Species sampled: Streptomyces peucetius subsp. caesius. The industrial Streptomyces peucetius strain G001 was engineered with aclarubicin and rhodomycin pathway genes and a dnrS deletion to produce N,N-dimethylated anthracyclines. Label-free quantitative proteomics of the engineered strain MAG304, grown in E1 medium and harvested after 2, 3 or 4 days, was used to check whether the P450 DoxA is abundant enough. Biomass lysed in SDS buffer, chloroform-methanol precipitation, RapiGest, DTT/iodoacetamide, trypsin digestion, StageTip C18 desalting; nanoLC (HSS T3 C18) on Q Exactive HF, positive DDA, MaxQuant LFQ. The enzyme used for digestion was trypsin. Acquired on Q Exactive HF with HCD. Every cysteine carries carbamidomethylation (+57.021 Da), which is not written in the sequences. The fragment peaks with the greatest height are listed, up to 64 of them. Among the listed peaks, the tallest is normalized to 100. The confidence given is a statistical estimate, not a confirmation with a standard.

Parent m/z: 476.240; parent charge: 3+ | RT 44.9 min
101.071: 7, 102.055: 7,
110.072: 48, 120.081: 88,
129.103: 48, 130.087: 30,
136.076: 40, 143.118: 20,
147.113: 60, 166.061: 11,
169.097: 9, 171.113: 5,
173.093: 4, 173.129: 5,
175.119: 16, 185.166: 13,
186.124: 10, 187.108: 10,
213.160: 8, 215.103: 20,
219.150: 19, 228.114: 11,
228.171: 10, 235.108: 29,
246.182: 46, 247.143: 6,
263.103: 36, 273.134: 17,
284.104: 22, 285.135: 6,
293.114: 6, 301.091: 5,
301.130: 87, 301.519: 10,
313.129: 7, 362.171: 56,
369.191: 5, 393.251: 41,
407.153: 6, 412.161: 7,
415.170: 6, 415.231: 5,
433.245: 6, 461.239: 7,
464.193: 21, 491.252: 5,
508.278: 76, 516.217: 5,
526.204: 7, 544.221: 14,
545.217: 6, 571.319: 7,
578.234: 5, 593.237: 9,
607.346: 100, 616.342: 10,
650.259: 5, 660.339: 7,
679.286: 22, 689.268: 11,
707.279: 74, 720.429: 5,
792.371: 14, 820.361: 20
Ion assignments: Imm-E = 102.055, Imm-H = 110.072, Imm-F = 120.081, y1-H2O = 129.103, y1-NH3 = 130.087, Imm-Y = 136.076, int GI-CO = 143.118, y1 = 147.113, int GI = 171.113, int IV-CO = 185.166, int VD-CO = 187.108, int IV = 213.160, int VD = 215.103, int FV-CO = 219.150, y2-H2O = 228.171, int DF-CO = 235.108, y2 = 246.182, int FV = 247.143, int DF = 263.103, a2 = 273.134, int YE = 293.114, b2 = 301.130, int VDF = 362.171, y3 = 393.251, int VDFV = 461.239, b3 = 464.193, y4-NH3 = 491.252, y4 = 508.278, b4 = 593.237, y5 = 607.346, b5 = 650.259, a6 = 679.286, b6-H2O = 689.268, b6 = 707.279, y6 = 720.429, a7 = 792.371, b7 = 820.361
Proposed sequence: YHYEGGIVDFVK 0.99
Formula: C68H95N15O19
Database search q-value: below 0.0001
Protein's organism: Streptomyces peucetius
Precursor neutral mass: 1425.698 Da
Order not shown by the fragments: Y1-H2